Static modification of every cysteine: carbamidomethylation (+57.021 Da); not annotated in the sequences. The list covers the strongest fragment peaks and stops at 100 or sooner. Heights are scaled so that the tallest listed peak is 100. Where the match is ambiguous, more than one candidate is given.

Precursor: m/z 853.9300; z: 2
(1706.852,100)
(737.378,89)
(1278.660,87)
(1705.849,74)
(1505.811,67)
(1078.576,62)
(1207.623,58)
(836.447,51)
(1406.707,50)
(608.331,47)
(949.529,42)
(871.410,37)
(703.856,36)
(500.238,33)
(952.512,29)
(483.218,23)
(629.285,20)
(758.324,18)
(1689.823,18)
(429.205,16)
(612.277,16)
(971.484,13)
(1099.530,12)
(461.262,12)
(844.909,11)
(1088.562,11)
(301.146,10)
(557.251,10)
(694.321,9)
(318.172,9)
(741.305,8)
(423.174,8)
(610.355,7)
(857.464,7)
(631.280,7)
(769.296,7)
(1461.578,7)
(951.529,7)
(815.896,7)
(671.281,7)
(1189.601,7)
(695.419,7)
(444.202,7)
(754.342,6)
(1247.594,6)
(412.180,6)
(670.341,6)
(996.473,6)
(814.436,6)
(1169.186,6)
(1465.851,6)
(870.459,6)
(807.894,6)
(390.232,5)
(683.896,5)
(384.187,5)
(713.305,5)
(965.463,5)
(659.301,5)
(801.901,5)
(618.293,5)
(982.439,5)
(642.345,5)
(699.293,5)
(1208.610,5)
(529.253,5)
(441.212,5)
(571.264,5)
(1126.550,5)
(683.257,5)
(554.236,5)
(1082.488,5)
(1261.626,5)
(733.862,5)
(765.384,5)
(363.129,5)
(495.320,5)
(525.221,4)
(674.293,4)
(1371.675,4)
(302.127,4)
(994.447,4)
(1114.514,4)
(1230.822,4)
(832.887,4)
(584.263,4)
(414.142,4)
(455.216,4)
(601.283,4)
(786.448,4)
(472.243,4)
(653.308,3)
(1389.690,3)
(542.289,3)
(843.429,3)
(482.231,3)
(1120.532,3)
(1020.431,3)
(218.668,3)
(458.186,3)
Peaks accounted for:
1706.852 → precursor
737.378 → y7
1278.660 → y12
1078.576 → y10
1207.623 → y11
836.447 → y8
1406.707 → y13
608.331 → y6
949.529 → y9
871.410 → b8
703.856 → y13^2+
500.238 → b5
483.218 → b5-NH3
629.285 → b6
758.324 → b7
429.205 → b4
1099.530 → b10
461.262 → y5
844.909 → precursor-H2O^2+
301.146 → b3
741.305 → b7-NH3
1189.601 → y11-H2O
412.180 → b4-NH3
390.232 → y4
801.901 → y15-NH3^2+
1082.488 → b10-NH3
1261.626 → y12-NH3
1389.690 → y13-NH3
482.231 → b5-H2O
458.186 → internal QAEE
Putative peptide: SNVQAEELVEFASGVK, 0.99
Mods: none
Error: -4.0 ppm
Cleavages seen: 10 of 15
Protein: ATP synthase subunit alpha (PDIGIT_LOCUS2153, A0A9W4U388)
Position in protein: 89-104
Organism: Periconia digitata
Observed mass: 1705.845 Da
Order taken from the database: S1-V3, S13-K16

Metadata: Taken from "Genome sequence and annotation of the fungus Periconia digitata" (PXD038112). The biological material was derived from Periconia digitata. Experimental condition: strain: Y3 (CNCM I-4278); material: mycelium. The enzyme used for digestion was trypsin. Instrument for these spectra: timsTOF Pro.